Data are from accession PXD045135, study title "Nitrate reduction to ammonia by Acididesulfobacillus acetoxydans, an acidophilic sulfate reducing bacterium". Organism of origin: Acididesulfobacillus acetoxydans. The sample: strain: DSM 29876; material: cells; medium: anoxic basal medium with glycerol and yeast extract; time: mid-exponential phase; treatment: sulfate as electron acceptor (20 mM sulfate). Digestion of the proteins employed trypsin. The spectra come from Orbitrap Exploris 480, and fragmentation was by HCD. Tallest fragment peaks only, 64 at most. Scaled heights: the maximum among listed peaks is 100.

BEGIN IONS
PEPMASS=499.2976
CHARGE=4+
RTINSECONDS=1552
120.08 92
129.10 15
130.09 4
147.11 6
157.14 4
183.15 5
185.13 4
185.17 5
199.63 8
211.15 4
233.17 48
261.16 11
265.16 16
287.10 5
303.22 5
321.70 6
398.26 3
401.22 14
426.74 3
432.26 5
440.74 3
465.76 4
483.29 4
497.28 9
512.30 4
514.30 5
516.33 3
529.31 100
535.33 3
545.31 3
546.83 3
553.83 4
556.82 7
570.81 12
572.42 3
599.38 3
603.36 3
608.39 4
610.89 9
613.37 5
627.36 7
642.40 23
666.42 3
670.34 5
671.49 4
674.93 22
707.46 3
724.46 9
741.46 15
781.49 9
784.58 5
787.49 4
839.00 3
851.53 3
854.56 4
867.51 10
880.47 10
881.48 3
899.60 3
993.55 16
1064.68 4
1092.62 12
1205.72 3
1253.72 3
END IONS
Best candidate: FLGDNVQRPLLVLPERK
Confidence in the match: firm
From protein: Dihydroprymidine dehydrogenase domain II, 4Fe-4S cluster (DEACI_4127, A0A8S0WRH5)
Protein's organism: Acididesulfobacillus acetoxydans
Precursor neutral mass: 1993.161 Da
Fragment matches:
  529.31 y(4)
  120.08 imm. F
  233.17 a(2)
  642.40 y(5)
  674.93 y(11) 2+
  265.16 y(4) 2+
  741.46 y(6)
  129.10 y(1)-H2O
  570.81 b(10) 2+
  261.16 b(2)
  867.51 y(15) 2+
  610.89 y(10) 2+
  781.49 y(13) 2+
  724.46 y(12) 2+
  627.36 b(11) 2+
  147.11 y(1)
  321.70 y(5) 2+
  287.10 GDN internal
  432.26 y(3)
  303.22 y(2)
  183.15 PL-CO internal
  854.56 y(7)
  1064.68 y(9)
  130.09 y(1)-NH3
  211.15 PL internal
  1253.72 b(11)
  666.42 y(11)-NH3 2+
  839.00 y(14) 2+